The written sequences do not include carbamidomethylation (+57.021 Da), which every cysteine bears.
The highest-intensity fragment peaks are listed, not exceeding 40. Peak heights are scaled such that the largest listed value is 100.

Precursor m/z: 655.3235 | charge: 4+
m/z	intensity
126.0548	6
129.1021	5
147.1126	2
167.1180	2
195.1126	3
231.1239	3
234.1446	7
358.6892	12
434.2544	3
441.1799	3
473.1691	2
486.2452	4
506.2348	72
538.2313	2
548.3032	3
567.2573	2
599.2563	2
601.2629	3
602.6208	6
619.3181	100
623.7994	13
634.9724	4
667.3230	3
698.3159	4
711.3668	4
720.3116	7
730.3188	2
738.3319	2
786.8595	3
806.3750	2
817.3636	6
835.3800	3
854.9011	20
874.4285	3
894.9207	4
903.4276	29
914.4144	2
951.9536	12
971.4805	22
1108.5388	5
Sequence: RSFDIPPPPMDEKHPYYNSISK (very high, 99%)
Calculated monoisotopic mass: 2617.2635 Da
Cleavages seen: 13 of 21
Protein's organism: Homo sapiens
Order not shown by the fragments: R1-D4, M10-K13, N18-I20
Ions assigned: 129.10 = y1-H2O, 147.11 = y1, 167.12 = internal PP-CO, 195.11 = internal PP, 234.14 = y2, 358.69 = b6(2+), 441.18 = internal PPMD, 473.17 = internal PMDE, 486.25 = y8(2+), 506.23 = b4, 538.23 = internal PYYN, 548.30 = y5, 601.26 = internal PMDEK, 602.62 = y15(3+), 619.32 = b5, 634.97 = y16(3+), 667.32 = y17(3+), 698.32 = internal PPMDEK, 711.37 = y6, 806.38 = y13(2+), 854.90 = y14(2+), 874.43 = y7, 894.92 = y15-NH3(2+), 903.43 = y15(2+), 951.95 = y16(2+), 971.48 = y8, 1108.54 = y9

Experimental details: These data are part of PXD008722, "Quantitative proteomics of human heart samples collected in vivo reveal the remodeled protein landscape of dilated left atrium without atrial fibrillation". In terms of species, the sample is from Homo sapiens. Recorded for this sample: material: right atrium biopsy; clinical group: mitral valve regurgitation; fraction: 9. Enzymatic digestion was performed using trypsin. MS instrument: Q Exactive | fragmentation: HCD.